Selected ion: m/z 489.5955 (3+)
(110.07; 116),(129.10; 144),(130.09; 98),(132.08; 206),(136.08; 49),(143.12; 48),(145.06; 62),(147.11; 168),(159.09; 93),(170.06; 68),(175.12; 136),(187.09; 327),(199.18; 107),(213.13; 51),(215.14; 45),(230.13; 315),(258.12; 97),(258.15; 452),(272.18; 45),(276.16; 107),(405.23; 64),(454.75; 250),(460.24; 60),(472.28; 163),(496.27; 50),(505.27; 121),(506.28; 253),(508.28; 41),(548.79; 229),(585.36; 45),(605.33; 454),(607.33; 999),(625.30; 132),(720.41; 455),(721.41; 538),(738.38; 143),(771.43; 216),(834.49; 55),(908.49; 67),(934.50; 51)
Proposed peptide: AWLSTHGELPVEK (secure, 99%)
Molecular formula: C67H103N17O20
Calculated monoisotopic mass: 1465.7565 Da
Bonds covered: 9 of 12
From protein: sulfate adenylyltransferase (SAMN02745219_03055, A0A1M6L4S9)
Neutral mass: 1465.765 Da
Order not fixed by the main ion series: A1-W2, G7-E8, P10-V11
Ions assigned: 147.11 -> y1, 276.16 -> y2, 472.28 -> y4, 585.36 -> y5, 771.43 -> y7, 908.49 -> y8, 454.75 -> y8++, 505.27 -> y9++, 548.79 -> y10++, 605.33 -> y11++, 258.12 -> b2, 129.10 -> y1-H2O, 130.09 -> y1-NH3, 496.27 -> y9-H2O++, 230.13 -> a2, 110.07 -> imm. H, 159.09 -> imm. W

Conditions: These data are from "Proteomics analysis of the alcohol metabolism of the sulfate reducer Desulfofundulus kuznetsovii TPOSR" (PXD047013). Organism(s): Desulfofundulus sp. TPOSR. The sample: strain: TPOSR (DSM 110707); genome: GCF_011393055.1; material: cells; treatment: lactate (20 mM) as electron donor; time: mid-exponential phase. The proteins were cleaved with trypsin. Fragmentation was carried out by HCD, with Orbitrap Exploris 480 as the instrument.